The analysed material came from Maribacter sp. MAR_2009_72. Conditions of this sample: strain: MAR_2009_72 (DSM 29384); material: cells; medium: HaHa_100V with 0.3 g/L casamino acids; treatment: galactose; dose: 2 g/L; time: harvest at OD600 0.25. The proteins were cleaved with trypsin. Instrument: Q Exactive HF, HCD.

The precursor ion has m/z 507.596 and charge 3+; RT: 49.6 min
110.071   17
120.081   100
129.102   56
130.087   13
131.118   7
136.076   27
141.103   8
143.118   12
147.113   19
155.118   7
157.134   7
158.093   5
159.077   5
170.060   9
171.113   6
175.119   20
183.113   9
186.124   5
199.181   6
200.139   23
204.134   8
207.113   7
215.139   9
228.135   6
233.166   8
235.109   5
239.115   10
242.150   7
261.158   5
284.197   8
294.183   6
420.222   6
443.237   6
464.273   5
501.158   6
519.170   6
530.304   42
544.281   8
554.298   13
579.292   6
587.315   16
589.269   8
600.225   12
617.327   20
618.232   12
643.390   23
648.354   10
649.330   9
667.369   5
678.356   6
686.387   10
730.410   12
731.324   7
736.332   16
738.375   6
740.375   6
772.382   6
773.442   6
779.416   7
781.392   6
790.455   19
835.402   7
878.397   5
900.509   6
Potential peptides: {"KN[+0.9840]DMVFVVGPAGTGK": "leaning"}
Peak identities: 120.081: F immonium, 129.102: y1-H2O, 130.087: y1-NH3, 147.113: y1, 186.124: y2-H2O, 204.134: y2, 587.315: y7, 589.269: b5, 686.387: y8, 736.332: b6, 835.402: b7